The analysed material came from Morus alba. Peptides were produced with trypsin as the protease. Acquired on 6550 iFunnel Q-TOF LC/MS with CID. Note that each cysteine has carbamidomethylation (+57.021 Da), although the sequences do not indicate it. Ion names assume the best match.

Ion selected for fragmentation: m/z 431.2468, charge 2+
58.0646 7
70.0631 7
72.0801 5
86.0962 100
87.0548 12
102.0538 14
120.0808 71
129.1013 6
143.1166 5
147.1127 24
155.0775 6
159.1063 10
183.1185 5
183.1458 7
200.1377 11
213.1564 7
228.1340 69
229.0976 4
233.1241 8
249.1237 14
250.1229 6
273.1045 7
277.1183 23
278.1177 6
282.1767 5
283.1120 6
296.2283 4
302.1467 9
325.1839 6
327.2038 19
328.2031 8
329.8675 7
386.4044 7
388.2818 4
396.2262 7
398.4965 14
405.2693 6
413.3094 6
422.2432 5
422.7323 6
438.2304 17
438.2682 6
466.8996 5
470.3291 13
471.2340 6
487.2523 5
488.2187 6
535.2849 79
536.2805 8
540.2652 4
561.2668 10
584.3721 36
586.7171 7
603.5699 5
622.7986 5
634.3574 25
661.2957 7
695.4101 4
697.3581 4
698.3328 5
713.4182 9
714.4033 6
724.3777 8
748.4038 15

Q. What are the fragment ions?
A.
- 70.0631: imm. P
- 72.0801: imm. V
- 86.0962: imm. L/I
- 87.0548: imm. N
- 120.0808: imm. F
- 129.1013: y(1)-H2O+
- 147.1127: y(1)+
- 200.1377: a(2)+
- 228.1340: b(2)+
- 327.2038: b(3)+
- 422.2432: prec-H2O++
- 422.7323: prec-NH3++
- 438.2304: y(4)+
- 535.2849: y(5)+
- 634.3574: y(6)+
- 697.3581: b(7)-H2O+
- 748.4038: y(7)+

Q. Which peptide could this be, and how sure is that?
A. INVPGFSK (98%)